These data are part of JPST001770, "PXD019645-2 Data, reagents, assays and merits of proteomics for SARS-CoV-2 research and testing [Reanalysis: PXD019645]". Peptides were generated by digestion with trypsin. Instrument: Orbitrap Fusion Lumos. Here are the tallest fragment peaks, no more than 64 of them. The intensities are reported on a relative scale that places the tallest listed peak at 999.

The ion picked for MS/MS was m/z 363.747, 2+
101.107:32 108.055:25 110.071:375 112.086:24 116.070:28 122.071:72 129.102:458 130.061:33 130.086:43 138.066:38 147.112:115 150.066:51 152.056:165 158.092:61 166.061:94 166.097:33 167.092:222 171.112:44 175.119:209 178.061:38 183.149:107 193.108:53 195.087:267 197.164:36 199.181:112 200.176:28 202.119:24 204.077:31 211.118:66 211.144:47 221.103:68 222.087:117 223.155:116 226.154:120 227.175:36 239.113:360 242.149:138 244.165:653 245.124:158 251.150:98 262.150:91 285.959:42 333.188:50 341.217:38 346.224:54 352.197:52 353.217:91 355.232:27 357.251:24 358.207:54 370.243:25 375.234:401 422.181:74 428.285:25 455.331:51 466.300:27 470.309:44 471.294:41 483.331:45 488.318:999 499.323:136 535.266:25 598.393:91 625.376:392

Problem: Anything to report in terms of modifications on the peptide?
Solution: None.

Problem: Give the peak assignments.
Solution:
147.112 y(1) +K
244.165 y(2) +P
357.251 y(3) +L
428.285 y(4) +A
499.323 y(5) +A
598.393 y(6) +V
370.243 b(4)
483.331 b(5) +L
129.102 y(1)-H2O
130.086 y(1)-NH3
226.154 y(2)-H2O
211.144 b(2)-NH3
353.217 b(4)-NH3
466.300 b(5)-NH3
101.107 a(1)
200.176 a(2)
455.331 a(5)
355.232 p-NH3++

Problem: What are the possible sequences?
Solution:
#1 KVAALPK (99%)

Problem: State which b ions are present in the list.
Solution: b4 and b5.